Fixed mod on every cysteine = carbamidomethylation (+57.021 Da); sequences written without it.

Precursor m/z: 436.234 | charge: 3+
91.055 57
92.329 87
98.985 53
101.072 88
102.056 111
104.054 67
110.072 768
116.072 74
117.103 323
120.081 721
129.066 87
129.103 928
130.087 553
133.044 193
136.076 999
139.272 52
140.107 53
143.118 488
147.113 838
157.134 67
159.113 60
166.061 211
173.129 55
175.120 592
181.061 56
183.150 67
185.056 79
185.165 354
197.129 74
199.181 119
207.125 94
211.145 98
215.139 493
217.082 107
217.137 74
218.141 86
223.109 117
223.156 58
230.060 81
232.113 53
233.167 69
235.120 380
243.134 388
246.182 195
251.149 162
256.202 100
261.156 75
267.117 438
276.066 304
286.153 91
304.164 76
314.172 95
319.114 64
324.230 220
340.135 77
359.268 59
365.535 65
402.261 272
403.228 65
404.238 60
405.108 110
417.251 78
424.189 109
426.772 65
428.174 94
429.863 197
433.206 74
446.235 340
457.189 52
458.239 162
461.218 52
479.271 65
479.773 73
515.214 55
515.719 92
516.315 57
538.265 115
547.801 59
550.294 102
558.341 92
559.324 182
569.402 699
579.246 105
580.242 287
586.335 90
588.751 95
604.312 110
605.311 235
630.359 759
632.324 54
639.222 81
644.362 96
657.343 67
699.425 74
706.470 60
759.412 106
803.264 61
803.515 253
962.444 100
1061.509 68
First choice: VCDEPHPLLVK
Match probability: 0.99
Next best: none close
Mods: only the fixed ones; Elemental formula: C58H95N15O17S; Theoretical neutral mass: 1305.6751 Da; Explained intensity: 31%; Cleavages seen: 7 of 10; Neutral mass: 1305.680 Da
Fragment ions: 147.11: y1; 246.18: y2; 359.27: y3; 569.40: y5; 706.47: y6; 803.52: y7; 402.26: y7(2+); 604.31: y10(2+); 1061.51: b9; 129.10: y1-H2O; 130.09: y1-NH3; 232.11: a2; 324.23: int. PLL; 405.11: int. CDE; 461.22: int. EPHP; 558.34: int. PHPLL; 102.06: Imm-E; 110.07: Imm-H; 133.04: Imm-C(cam)

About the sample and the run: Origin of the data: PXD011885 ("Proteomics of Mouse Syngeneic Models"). The sample originates from Mus musculus. Recorded for this sample: strain: A20; tumor type: B cell lymphoma; extract: membrane-enriched fraction. Enzyme: trypsin. Instrument and fragmentation method: Q Exactive, HCD.